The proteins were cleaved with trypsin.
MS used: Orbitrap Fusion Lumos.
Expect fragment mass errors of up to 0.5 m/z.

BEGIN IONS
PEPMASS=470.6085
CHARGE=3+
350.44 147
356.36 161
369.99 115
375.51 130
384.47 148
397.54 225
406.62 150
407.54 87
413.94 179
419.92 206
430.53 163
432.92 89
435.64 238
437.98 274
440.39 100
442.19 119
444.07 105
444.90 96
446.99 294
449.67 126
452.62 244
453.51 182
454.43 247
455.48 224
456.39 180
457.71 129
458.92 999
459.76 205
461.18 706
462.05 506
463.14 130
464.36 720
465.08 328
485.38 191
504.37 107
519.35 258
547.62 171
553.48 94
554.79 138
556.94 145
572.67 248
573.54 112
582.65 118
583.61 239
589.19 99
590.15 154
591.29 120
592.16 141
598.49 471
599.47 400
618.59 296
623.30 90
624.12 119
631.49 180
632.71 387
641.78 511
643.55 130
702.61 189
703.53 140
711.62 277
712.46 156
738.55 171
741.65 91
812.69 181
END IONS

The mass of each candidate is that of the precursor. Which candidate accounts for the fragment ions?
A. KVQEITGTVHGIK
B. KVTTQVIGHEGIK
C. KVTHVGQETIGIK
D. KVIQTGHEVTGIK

A
Counting the matched b and y ions gives 14 for A, 7 for B, 7 for C and 5 for D.

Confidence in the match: 99%
Fragment annotation: 454.43 -> y4 | 553.48 -> y5 | 711.62 -> y7 | 812.69 -> y8 | 592.16 -> y11(2+) | 641.78 -> y12(2+) | 485.38 -> b4 | 598.49 -> b5 | 350.44 -> b6(2+) | 547.62 -> b10(2+) | 632.71 -> b12(2+) | 356.36 -> b3 or y7(2+) | 465.08 -> precursor-18(3+) | 712.46 -> y7+i